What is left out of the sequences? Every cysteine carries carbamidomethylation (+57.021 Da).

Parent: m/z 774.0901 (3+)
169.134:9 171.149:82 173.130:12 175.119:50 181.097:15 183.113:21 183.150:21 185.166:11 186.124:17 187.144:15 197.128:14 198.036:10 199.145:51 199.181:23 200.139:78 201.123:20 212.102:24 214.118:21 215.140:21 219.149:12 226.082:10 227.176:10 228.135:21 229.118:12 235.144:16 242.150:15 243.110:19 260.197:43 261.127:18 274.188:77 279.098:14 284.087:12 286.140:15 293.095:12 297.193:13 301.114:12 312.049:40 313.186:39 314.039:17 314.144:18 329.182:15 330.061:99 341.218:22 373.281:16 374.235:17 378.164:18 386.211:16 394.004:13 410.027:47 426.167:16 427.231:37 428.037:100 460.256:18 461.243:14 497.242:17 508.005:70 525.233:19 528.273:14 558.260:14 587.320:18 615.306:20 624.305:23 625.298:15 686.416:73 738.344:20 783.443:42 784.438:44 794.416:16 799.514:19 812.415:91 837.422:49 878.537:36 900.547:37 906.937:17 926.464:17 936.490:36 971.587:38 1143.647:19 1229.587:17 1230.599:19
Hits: {"VVYDFVNVIQGDATLNQALIK": "confident"}
PTMs: none; Molecular formula: C106H170N26O32; Calculated monoisotopic mass: 2319.2474 Da; Mass error: +0.4 ppm; Cleavages seen: 11 of 20; Observed mass: 2319.248 Da; Residues whose order the peaks leave open: Y3-F5, V6-N7, I9-Q10, G11-D12, N16-A18, I20-K21
Assigned peaks:
171.149	a2
686.416	y6
199.145	b2
837.422	b7
260.197	y2
313.186	int(VNV)
971.587	y9
900.547	y8
427.231	int(LNQA)
936.490	b8
624.305	b5
341.218	int(VIQ)
799.514	y7
525.233	int(VYDF)
1143.647	y11
314.144	int(NQA)
460.256	int(FVNV)
378.164	int(VYD)
426.167	int(YDF)
373.281	y3
329.182	int(TLN)
187.144	y3^2
301.114	int(QGD)

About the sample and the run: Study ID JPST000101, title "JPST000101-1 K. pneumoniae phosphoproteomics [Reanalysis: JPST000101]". The sample originates from Klebsiella pneumoniae. Sample details: extract: phosphopeptide enrichment. The proteins had been digested by trypsin. Data acquired on TripleTOF 5600.